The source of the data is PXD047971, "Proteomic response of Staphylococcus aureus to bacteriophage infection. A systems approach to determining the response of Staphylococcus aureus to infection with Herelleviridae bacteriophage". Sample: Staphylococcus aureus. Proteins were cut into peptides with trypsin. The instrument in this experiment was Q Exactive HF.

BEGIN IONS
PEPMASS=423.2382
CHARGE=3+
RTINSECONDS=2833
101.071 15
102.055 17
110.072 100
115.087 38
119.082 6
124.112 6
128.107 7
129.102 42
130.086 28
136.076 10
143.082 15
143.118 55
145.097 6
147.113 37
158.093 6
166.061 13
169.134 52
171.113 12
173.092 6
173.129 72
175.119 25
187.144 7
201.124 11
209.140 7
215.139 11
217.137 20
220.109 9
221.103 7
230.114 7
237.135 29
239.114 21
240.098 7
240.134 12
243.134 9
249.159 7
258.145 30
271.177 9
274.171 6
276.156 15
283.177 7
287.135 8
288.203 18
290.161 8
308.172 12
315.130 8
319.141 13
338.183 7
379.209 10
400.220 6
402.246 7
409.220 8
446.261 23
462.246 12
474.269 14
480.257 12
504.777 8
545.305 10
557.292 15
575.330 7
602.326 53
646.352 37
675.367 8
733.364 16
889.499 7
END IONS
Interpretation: AAVHTITQGLEK (99%)
Modifications: none; Chemical formula: C55H94N16O18; Error: -0.3 ppm; Explained intensity: 43%; Organism: Staphylococcus aureus; Observed mass: 1266.693 Da
Identified fragments:
mz,ion
101.071,imm Q
102.055,imm E
110.072,imm H
115.087,a(2)+
129.102,y(1)-H2O+
130.086,y(1)-NH3+
143.082,b(2)+
147.113,y(1)+
258.145,y(2)-H2O+
276.156,y(2)+
287.135,int(TQG)
308.172,int(AVH)
338.183,int(VHT)
379.209,b(4)+
400.220,int(ITQG)
409.220,int(AVHT)
446.261,y(4)+
462.246,b(5)-H2O+
480.257,b(5)+
504.777,y(9)-H2O++
557.292,y(5)-NH3+
575.330,b(6)-H2O+
675.367,y(6)+
889.499,y(8)+